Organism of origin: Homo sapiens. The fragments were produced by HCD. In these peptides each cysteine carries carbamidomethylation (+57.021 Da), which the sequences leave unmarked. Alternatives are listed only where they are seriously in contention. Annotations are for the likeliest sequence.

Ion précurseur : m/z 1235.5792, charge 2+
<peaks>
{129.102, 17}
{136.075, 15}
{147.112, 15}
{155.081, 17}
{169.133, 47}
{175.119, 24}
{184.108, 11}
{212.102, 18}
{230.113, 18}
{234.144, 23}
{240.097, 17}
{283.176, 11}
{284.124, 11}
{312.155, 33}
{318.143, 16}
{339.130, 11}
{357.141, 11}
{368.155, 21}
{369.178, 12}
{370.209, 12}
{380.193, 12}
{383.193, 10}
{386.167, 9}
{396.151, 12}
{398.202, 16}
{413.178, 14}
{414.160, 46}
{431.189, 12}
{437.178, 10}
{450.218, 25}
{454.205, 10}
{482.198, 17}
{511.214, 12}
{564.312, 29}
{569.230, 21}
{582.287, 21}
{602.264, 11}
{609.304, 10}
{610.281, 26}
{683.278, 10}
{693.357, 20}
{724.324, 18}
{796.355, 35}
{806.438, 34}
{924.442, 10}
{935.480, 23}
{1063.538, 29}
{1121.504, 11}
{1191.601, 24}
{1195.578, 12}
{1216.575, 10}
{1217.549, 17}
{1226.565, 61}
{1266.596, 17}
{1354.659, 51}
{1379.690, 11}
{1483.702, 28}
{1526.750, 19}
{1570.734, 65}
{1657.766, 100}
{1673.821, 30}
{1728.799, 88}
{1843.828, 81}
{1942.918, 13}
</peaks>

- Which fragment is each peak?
  y_4	564.312
y_5 +E	693.357
y_6 +L	806.438
y_7 +E	935.480
y_8 +Q	1063.538
y_9 +Q	1191.601
y_10 +Y	1354.659
y_11 +E	1483.702
y_12 +S	1570.734
y_13 +S	1657.766
y_14 +A	1728.799
y_15 +D	1843.828
b_2 +QT	230.113
b_5 +SGG	431.189
b_2-H2O	212.102
b_4-NH3	357.141
b_5-H2O	413.178
b_5-NH3	414.160
b_6-NH3	511.214
b_7-NH3	610.281
b_8-H2O	724.324
precursor-H2O²⁺	1226.565
int GP	155.081
int PVD	312.155
int QQE-H2O	368.155
int GPVD	369.178
int PVDA	383.193
int QQE	386.167
Y immonium	136.075

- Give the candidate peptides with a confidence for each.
  QTSGGPVDASSEYQQELERELF
Certainty: fairly high, 90%
Other candidates: n/a

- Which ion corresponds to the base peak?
  m/z 1657.766 = y_13; the last 13 residues (SSEYQQELERELF), charge 1+.